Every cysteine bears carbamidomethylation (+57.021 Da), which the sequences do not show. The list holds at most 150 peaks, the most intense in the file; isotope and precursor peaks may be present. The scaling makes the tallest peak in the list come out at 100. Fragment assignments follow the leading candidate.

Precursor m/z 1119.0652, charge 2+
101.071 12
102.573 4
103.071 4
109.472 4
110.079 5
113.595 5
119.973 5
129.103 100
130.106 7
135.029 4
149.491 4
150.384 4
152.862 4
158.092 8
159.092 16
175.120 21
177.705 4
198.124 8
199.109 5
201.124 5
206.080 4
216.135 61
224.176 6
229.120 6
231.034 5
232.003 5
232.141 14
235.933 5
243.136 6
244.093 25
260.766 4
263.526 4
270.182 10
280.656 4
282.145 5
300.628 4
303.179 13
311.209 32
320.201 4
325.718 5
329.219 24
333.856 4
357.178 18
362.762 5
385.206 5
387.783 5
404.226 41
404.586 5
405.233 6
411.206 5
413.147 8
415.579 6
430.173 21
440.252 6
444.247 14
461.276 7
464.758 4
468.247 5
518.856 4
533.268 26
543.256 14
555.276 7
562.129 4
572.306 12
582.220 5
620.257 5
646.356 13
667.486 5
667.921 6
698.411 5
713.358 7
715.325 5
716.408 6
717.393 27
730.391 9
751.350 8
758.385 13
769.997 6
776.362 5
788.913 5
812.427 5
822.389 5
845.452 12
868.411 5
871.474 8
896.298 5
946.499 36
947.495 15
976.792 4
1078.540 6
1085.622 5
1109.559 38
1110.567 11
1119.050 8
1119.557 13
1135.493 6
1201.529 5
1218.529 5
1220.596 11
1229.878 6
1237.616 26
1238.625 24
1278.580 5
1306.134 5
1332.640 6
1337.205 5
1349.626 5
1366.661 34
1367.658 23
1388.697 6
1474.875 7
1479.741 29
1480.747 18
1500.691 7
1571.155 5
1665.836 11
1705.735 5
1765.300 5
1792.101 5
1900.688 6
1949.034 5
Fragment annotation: 175.120 y1; 232.141 y2; 303.179 y3; 404.226 y4; 533.268 y5; 646.356 y6; 717.393 y7; 845.452 y8; 946.499 y9; 1109.559 y10; 1237.616 y11; 1366.661 y12; 1479.741 y13; 1665.836 y14; 216.135 b2; 329.219 b3; 444.247 b4; 572.306 b5; 758.385 b6; 871.474 b7; 158.092 y1-NH3; 1220.596 y11-NH3; 1349.626 y12-NH3; 198.124 b2-H2O; 199.109 b2-NH3; 311.209 b3-H2O; 730.391 a6; 201.124 int(ID-CO); 229.120 int(ID); 243.136 int(LE); 244.093 int(DQ); 357.178 int(IDQ); 430.173 int(DQW); 543.256 int(IDQW); 101.071 imm. Q; 159.092 imm. W; 405.233 y4 13C; 947.495 y9 13C; 1110.567 y10 13C; 1238.625 y11 13C; 1367.658 y12 13C; 1480.747 y13 13C
Assignment: SKIDQWLEQYTQAIETAGR
Estimated confidence: secure
Next best: none in contention
Elemental formula: C98H153N27O33; Calculated mass: 2236.1124 Da; Precursor mass error: +1.5 ppm; Intensity explained: 60%; Bond coverage: 17 of 18; Protein: Lymphocyte-specific protein 1 (LSP1, P33241); Organism: Homo sapiens; Measured neutral mass: 2236.116 Da; Stretches of unproven order: S1-K2

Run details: Organism: Homo sapiens. Recorded for this sample: clinical group: histologically normal; time: adult; material: B cells; extract: basic reversed-phase peptide fractionation; method: basic reversed-phase fractionation, LTQ Orbitrap Velos; fraction: 13. Tandem mass spectra were obtained by HCD.